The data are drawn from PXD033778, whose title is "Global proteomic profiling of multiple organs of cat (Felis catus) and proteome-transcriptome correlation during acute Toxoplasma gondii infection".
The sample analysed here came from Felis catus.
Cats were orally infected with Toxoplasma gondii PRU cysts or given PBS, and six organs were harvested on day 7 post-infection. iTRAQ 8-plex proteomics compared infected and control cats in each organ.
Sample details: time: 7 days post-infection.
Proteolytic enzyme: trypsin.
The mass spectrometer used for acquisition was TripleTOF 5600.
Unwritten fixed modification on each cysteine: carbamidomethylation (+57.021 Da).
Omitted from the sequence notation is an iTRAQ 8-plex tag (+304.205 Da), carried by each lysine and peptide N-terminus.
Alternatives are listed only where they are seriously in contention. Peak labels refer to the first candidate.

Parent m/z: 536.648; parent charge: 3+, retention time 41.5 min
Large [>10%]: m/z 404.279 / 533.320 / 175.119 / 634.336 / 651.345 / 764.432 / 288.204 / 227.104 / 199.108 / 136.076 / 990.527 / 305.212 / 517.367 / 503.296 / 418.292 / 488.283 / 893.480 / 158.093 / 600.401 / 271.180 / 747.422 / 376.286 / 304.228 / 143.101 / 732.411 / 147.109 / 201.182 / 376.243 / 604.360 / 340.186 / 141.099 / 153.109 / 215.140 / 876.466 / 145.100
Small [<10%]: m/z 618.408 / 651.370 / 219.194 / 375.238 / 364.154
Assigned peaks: {"175.119": "y1", "288.204": "y2", "488.283": "y4", "651.345": "y5", "764.432": "y6", "893.480": "y7", "990.527": "y8", "404.279": "b1", "517.367": "b2", "618.408": "b3", "158.093": "y1-NH3", "271.180": "y2-NH3", "600.401": "b3-H2O", "376.286": "a1", "199.108": "int TP", "215.140": "int LT", "227.104": "int PE", "340.186": "int PEL", "136.076": "imm. Y", "305.212": "tag ion"}
Best candidate: VLTPELYAELR
Chance of being right: 0.99
Calculated monoisotopic mass: 1606.9237 Da; Cleavages seen: 9 of 10; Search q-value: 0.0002; Protein: Creatine kinase B-type (CKB, A0ABI7XBY7); Taxon: Felis catus; Order taken from the database: A8-E9